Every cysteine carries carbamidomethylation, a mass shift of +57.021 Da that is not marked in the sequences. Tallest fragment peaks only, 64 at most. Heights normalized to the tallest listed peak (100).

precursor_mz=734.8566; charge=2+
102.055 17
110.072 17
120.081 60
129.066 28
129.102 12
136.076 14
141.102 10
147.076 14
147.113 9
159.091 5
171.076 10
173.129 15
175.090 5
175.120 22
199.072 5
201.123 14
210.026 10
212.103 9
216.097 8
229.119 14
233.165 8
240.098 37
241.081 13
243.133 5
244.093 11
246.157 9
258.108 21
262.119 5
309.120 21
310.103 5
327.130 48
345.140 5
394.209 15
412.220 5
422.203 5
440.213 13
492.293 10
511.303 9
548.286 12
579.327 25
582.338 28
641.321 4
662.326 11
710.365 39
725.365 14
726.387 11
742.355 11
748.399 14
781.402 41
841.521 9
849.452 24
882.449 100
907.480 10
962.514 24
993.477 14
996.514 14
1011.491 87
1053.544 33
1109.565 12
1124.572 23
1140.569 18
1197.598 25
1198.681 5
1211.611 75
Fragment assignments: a1 = 102.06; F immonium = 120.08; SL-CO internal = 173.13; y1 = 175.12; SL internal = 201.12; QS internal = 216.10; b2-H2O = 240.10; b2-NH3 = 241.08; LE internal = 243.13; y2 = 246.16; b2 = 258.11; b3-H2O = 327.13; b3 = 345.14; b4-H2O = 440.21; y4 = 492.29; y5 = 579.33; y6 = 710.37; y7 = 781.40; y8 = 882.45; y9-H2O = 993.48; y9 = 1011.49; y10 = 1124.57; y11 = 1211.61
Plausible peptides:
- Q[Deamidated]QSLETAMSFVAR	90%
- QQ[Deamidated]SLETAMSFVAR	5%
Too few site-determining ions to place the modification firmly.
PTMs: deamidation on Q1
Chemical formula: C62H101N17O22S
Matched intensity: 57%
Bonds covered: 10 of 12
From protein: Collagen alpha-3(VI) chain (COL6A3, P12111)
Organism: Homo sapiens
Measured neutral mass: 1467.699 Da

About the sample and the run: Source organism: Homo sapiens. The sample: material: lung tissue; clinical group: lung adenocarcinoma tumor; method: nanoLC-MS/MS, Q Exactive Plus, data-dependent, label-free. Cleavage enzyme: trypsin. The experiment used HCD for fragmentation.